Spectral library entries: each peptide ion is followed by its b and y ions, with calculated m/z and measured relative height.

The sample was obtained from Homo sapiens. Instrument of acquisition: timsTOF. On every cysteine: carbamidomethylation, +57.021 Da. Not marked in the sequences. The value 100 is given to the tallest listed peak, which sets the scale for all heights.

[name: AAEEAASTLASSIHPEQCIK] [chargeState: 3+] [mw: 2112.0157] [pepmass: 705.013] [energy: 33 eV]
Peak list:
- 272.12|14 b3
- 401.17|27 b4
- 456.22|48 y7(2+)
- 472.20|18 b5
- 543.24|21 b6
- 630.27|15 b7
- 635.32|35 y11(2+)
- 691.86|19 y12(2+)
- 742.38|31 y13(2+)
- 774.38|26 y6
- 785.90|100 y14(2+)
- 821.42|44 y15(2+)
- 856.94|29 y16(2+)
- 911.44|17 y7
- 921.46|41 y17(2+)
- 985.98|13 y18(2+)
- 1111.56|19 y9
- 1198.59|16 y10
$$$$

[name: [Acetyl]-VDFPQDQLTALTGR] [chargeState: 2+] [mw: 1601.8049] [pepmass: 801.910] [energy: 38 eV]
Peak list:
- 232.14|40 y2
- 257.11|60 b2
- 333.19|28 y3
- 404.18|63 b3
- 446.27|100 y4
- 501.23|27 b4
- 618.36|88 y6
- 731.44|76 y7
- 744.32|36 b6
- 859.50|28 y8
- 974.53|37 y9
- 1102.59|21 y10
- 1157.55|25 b10
- 1199.64|13 y11
- 1270.63|31 b11
- 1346.71|19 y12
$$$$

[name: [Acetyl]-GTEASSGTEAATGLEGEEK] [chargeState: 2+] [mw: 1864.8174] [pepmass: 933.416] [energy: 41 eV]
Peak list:
- 462.22|96 y4
- 575.23|93 b6
- 704.35|100 y6
- 933.38|67 b10
- 933.45|59 y9
- 1105.46|64 b12
$$$$

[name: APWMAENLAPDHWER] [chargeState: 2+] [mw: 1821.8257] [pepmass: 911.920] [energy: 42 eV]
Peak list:
- 486.22|73 b4
- 490.24|63 y3
- 557.25|48 b5
- 627.30|58 y4
- 800.34|29 b7
- 839.38|35 y6
- 910.42|100 y7
- 913.42|68 b8
- 984.46|34 b9
- 1137.54|24 y9
- 1266.59|23 y10
$$$$

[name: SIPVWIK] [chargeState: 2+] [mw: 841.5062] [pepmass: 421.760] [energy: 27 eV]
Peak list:
- 260.20|65 y2
- 298.18|73 b3
- 397.24|98 b4
- 446.28|100 y3
- 545.34|62 y4
- 583.32|77 b5
- 696.41|55 b6
$$$$

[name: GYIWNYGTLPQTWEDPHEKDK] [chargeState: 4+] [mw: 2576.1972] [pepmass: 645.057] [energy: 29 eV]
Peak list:
- 334.18|33 b3
- 377.20|45 y6(2+)
- 390.23|43 y3
- 519.28|18 y4
- 520.26|26 b4
- 592.27|26 y9(2+)
- 634.30|58 b5
- 642.80|57 y10(2+)
- 656.34|24 y5
- 706.83|39 y11(2+)
- 753.39|39 y6
- 755.35|100 y12(2+)
- 797.36|56 b6
- 854.38|21 b7
- 862.42|20 y14(2+)
- 868.42|15 y7
- 890.93|90 y15(2+)
- 955.43|29 b8
- 972.46|50 y16(2+)
- 997.46|24 y8
- 1029.97|36 b17(2+)
- 1183.54|14 y9
- 1284.59|28 y10
$$$$

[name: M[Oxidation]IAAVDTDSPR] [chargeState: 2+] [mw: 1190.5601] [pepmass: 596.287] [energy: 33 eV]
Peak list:
- 261.13|42 b2
- 332.16|42 b3
- 359.20|66 y3
- 403.20|64 b4
- 474.23|36 y4
- 502.27|31 b5
- 575.28|45 y5
- 690.31|100 y6
- 718.34|47 b7
- 789.37|53 y7
- 860.41|44 y8
- 931.45|39 y9
- 1044.53|58 y10
$$$$

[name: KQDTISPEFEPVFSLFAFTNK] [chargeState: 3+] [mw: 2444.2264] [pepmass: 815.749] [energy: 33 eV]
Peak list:
- 261.16|52 y2
- 362.20|28 y3
- 385.71|37 b7(2+)
- 450.23|55 b8(2+)
- 473.24|39 b4
- 509.27|22 y4
- 523.76|16 b9(2+)
- 537.78|34 y9(2+)
- 580.31|68 y5
- 586.32|73 b5
- 587.32|33 y10(2+)
- 588.28|57 b10(2+)
- 635.85|79 y11(2+)
- 636.81|85 b11(2+)
- 673.35|100 b6
- 686.34|55 b12(2+)
- 700.37|56 y12(2+)
- 727.38|54 y6
- 759.88|22 b13(2+)
- 770.40|28 b7
- 803.39|41 b14(2+)
- 840.46|35 y7
- 859.94|25 b15(2+)
- 886.95|43 y15(2+)
- 899.45|36 b8
- 927.49|78 y8
- 968.99|33 b17(2+)
- 1037.53|21 y18(2+)
- 1046.52|40 b9
- 1074.56|44 y9
- 1175.56|74 b10
- 1270.68|41 y11
$$$$